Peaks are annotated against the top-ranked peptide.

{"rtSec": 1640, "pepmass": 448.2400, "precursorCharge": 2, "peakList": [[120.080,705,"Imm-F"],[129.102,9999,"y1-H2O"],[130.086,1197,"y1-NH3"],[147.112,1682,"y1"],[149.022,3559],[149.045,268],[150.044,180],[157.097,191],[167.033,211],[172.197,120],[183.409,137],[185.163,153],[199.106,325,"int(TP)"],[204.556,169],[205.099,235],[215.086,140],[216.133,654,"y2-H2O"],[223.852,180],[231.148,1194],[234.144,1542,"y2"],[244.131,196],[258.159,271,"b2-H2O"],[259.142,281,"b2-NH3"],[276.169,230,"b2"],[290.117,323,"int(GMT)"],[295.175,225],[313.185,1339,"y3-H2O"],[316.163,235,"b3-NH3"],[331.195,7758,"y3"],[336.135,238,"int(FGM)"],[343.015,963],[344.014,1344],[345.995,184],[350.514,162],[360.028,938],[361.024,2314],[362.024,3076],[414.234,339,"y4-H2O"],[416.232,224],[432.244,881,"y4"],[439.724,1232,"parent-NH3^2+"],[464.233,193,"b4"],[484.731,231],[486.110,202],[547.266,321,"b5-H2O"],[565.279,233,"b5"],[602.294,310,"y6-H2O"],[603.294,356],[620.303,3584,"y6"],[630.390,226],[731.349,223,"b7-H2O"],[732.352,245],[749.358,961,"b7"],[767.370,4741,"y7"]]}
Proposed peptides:
1. KFGMTPSK, probability 90%
Modified residues: none | Elemental formula: C40H66N10O11S | Monoisotopic mass: 894.4633 Da | Mass error: +2.4 ppm | Intensity explained: 69% | Taxon: Homo sapiens | Observed mass: 894.465 Da

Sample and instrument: Species: Homo sapiens. Fragmentation used: HCD.